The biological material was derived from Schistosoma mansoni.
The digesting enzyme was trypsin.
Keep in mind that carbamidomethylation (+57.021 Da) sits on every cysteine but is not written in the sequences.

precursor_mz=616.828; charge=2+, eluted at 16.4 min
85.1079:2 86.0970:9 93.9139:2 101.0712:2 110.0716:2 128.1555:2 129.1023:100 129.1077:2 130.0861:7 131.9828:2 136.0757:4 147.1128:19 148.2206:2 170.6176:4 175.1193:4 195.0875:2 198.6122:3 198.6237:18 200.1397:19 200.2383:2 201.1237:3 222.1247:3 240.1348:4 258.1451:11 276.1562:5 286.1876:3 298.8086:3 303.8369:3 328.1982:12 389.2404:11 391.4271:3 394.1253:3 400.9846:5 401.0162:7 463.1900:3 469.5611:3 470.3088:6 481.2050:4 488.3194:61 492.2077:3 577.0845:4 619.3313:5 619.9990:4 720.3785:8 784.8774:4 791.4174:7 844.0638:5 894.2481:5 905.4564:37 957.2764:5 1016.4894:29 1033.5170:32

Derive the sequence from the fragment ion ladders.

The precursor appears at m/z 616.828 with charge 2+; its neutral mass is 1231.641 Da.

Beginning at water plus a proton (19.018), read the y ions from the C-terminus:
y1 147.1128: +128.0950 = K
y2 276.1562: +129.0434 = E
y3 389.2404: +113.0842 = L/I
y5 619.3313: +230.0909 = perhaps E + T, or M + V (order unknown)
y6 720.3785: +101.0472 = T
y7 791.4174: +71.0389 = A
y8 905.4564: +114.0390 = N
y9 1033.5170: +128.0606 = Q
From the last y ion to the whole peptide (MH+): 199.13 = perhaps A + K (order unknown)

b series, N-terminal residue first, counted from a proton (1.007):
b2 200.1397: +199.1324 = perhaps A + K (order unknown)
b3 328.1982: +128.0585 = Q

The steps fix [gap 199.1324]QNAT[gap 230.0909]LEK, where a mass stands for residues that they leave open. Any L could be I.

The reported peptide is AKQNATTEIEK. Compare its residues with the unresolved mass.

199.1324 = AK (calculated 199.132)
230.0909 = TE (calculated 230.090)
Total: 1231.641 Da calculated, 1231.641 Da from the precursor.

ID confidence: 99%
Explained peaks: 86.0970 is imm L/I, 101.0712 is imm Q, 129.1023 is y1-H2O, 130.0861 is y1-NH3, 147.1128 is y1, 200.1397 is b2, 258.1451 is y2-H2O, 276.1562 is y2, 328.1982 is b3, 389.2404 is y3, 619.3313 is y5, 720.3785 is y6, 791.4174 is y7, 905.4564 is y8, 1016.4894 is y9-NH3, 1033.5170 is y9